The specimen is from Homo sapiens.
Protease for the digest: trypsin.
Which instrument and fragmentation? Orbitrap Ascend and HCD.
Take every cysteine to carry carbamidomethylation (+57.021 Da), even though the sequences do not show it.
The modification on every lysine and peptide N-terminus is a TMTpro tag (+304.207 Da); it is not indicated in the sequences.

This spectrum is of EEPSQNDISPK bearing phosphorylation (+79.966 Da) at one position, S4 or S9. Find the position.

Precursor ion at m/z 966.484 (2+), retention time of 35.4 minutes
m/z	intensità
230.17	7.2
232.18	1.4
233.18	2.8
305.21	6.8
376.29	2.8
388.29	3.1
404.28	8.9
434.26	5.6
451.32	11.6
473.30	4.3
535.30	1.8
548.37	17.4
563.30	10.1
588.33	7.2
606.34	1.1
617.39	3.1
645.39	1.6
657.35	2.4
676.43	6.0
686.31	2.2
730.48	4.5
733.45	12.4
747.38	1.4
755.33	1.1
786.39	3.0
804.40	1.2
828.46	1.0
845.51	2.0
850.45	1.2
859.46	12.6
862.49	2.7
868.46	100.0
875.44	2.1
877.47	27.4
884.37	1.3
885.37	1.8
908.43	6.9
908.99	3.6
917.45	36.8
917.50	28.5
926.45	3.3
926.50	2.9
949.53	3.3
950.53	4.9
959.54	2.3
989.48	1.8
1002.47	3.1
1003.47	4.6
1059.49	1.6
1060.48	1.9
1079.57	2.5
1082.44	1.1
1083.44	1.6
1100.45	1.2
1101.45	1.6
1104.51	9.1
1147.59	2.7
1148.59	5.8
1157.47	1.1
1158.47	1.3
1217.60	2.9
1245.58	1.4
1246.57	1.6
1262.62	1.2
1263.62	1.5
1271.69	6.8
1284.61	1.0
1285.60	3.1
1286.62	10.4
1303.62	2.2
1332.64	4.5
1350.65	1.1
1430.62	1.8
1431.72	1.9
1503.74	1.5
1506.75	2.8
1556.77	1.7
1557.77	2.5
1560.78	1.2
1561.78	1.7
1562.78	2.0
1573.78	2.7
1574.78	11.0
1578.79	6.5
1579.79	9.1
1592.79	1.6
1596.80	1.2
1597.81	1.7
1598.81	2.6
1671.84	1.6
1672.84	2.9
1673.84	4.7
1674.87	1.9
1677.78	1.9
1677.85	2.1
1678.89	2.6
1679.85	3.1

The assignment to S9 agrees with b5 at 875.44, b7 at 1104.51 and b8 at 1217.60, while the assignment to S4 does not. The peptide is EEPSQNDIS[Phospho]PK, with the modification on S9.

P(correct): 99%
Fragment ions: 917.50 prec-H3PO4++, 548.37 y2, 451.32 y1, 1286.62 b9-H3PO4, 563.30 b2, 1104.51 b7, 1271.69 y9-H3PO4, 305.21 whole tag, 434.26 b1, 730.48 y4-H3PO4, 926.45 y5-NH3, 617.39 y3-H3PO4, 1217.60 b8, 959.54 y6-H3PO4, 875.44 b5, 845.51 y5-H3PO4, 989.48 b6, 535.30 a2, 747.38 b4, 828.46 y4